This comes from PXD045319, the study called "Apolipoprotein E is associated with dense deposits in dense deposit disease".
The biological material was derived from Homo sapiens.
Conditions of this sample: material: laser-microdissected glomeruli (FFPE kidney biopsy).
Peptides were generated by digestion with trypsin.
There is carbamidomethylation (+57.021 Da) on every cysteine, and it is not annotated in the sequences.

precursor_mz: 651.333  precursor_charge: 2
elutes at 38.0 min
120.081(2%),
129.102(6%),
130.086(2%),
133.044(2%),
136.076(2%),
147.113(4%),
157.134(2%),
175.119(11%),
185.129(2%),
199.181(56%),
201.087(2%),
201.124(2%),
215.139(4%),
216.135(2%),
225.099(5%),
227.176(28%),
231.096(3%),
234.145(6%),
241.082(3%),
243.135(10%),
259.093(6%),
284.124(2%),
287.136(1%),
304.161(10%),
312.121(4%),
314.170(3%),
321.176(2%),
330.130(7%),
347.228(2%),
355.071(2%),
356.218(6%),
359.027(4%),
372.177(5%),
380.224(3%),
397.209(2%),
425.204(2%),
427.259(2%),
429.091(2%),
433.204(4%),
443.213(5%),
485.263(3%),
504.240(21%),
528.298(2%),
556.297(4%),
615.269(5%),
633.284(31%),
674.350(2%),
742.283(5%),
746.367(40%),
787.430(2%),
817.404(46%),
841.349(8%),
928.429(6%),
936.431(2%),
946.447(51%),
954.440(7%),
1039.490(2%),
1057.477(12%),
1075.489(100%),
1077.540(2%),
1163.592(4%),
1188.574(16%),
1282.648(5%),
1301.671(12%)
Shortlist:
1. LLQ[Deamidated]EALEAEER: near certain, 99%
Modified residues: deamidation on Q3 | Share of listed intensity explained: 83% | Bond coverage: 10 of 10 | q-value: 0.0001 | Protein: PDZ and LIM domain protein 2 (PDLIM2, Q96JY6) | Position in protein: 244-254 | Protein's organism: Homo sapiens | Measured neutral mass: 1300.651 Da
Fragment assignments:
120.081(2%) "?",
129.102(6%) "?",
130.086(2%) "?",
133.044(2%) "?",
136.076(2%) "?",
147.113(4%) "?",
157.134(2%) "internal AL-CO",
175.119(11%) "y1",
185.129(2%) "internal AL",
199.181(56%) "a2",
201.087(2%) "internal EA",
201.124(2%) "?",
215.139(4%) "internal LQ[Deamidated]-CO",
216.135(2%) "?",
225.099(5%) "?",
227.176(28%) "b2",
231.096(3%) "internal Q[Deamidated]E-CO",
234.145(6%) "?",
241.082(3%) "internal Q[Deamidated]E-H2O",
243.135(10%) "internal LQ[Deamidated]",
259.093(6%) "internal Q[Deamidated]E",
284.124(2%) "?",
287.136(1%) "y2-NH3",
304.161(10%) "y2",
312.121(4%) "internal Q[Deamidated]EA-H2O",
314.170(3%) "internal EAL",
321.176(2%) "?",
330.130(7%) "internal Q[Deamidated]EA",
347.228(2%) "?",
355.071(2%) "?",
356.218(6%) "b3",
359.027(4%) "?",
372.177(5%) "internal LQ[Deamidated]E",
380.224(3%) "?",
397.209(2%) "?",
425.204(2%) "?",
427.259(2%) "?",
429.091(2%) "?",
433.204(4%) "y3",
443.213(5%) "internal LQ[Deamidated]EA",
485.263(3%) "b4",
504.240(21%) "y4",
528.298(2%) "a5",
556.297(4%) "b5",
615.269(5%) "y5-H2O",
633.284(31%) "y5",
674.350(2%) "?",
742.283(5%) "?",
746.367(40%) "y6",
787.430(2%) "?",
817.404(46%) "y7",
841.349(8%) "?",
928.429(6%) "y8-H2O",
936.431(2%) "?",
946.447(51%) "y8",
954.440(7%) "?",
1039.490(2%) "?",
1057.477(12%) "y9-H2O",
1075.489(100%) "y9",
1077.540(2%) "?",
1163.592(4%) "?",
1188.574(16%) "y10",
1282.648(5%) "?",
1301.671(12%) "?"